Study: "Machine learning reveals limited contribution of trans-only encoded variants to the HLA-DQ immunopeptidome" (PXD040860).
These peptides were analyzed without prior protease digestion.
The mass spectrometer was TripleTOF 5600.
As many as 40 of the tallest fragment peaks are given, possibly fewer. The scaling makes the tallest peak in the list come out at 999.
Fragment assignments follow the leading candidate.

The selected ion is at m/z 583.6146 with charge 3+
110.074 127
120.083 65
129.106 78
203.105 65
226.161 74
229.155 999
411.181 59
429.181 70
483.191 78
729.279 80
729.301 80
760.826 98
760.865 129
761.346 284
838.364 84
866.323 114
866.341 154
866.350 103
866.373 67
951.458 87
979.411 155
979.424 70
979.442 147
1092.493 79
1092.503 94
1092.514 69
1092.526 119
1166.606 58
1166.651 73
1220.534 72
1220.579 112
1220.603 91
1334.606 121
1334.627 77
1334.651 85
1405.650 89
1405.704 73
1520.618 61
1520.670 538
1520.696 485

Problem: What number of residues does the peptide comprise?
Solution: 15 residues.

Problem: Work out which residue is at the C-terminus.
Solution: L/I, that is, leucine or isoleucine.

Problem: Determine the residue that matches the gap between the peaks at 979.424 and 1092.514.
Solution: Gap of 113.090 observed, consistent with residue mass 113.084 for leucine or isoleucine (L/I).

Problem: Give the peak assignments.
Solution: 110.07 is imm H, 203.11 is a2, 229.16 is y2, 483.19 is b4, 729.28 is b6, 866.35 is b7, 979.42 is b8, 1092.51 is b9, 1220.58 is b10, 1334.61 is b11, 1405.65 is b12, 1520.67 is b13

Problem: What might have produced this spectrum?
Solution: TEDHVM(+15.99)HLLQNADPL (confidence 99%)